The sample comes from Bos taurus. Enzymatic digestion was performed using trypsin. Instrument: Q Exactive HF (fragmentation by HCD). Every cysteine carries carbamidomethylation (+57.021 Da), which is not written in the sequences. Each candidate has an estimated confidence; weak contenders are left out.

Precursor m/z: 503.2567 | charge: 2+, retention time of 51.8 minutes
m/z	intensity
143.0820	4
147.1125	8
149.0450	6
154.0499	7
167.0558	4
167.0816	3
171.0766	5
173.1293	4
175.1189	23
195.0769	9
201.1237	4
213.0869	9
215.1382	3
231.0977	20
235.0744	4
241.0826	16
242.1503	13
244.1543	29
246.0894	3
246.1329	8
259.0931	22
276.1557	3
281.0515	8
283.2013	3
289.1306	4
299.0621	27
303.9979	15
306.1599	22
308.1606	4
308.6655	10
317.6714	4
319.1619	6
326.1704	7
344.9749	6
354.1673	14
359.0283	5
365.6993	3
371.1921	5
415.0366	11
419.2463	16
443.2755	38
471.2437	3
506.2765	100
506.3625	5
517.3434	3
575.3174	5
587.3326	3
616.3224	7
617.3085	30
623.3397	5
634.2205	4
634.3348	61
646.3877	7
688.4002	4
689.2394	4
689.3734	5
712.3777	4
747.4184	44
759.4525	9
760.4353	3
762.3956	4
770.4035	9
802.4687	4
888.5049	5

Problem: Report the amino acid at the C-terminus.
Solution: It is arginine (R).

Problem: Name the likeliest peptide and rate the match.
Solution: EELQSLMR
Confidence: secure, 99%

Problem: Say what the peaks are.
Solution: y4 at 506.2765, y5 at 634.3348, y6 at 747.4184, y5-17 at 617.3085, y1 at 175.1189, y2 at 306.1599, b2 at 259.0931, a2 at 231.0977, y3 at 419.2463, b2-18 at 241.0826, b3-18 at 354.1673, int(LQ) at 242.1503, y5-18^2 at 308.6655, y5-18 at 616.3224, int(ELQ) at 371.1921, int(SL) at 201.1237, y5^2 at 317.6714, y2-17 at 289.1306, int(SL-28) at 173.1293, y6-17^2 at 365.6993

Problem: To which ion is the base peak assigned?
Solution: That's y4 at m/z 506.2765, in other words the last 4 residues (SLMR), charge 1+.

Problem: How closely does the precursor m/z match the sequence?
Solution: Using the theoretical m/z of 503.2553, one obtains an error of +2.7 ppm.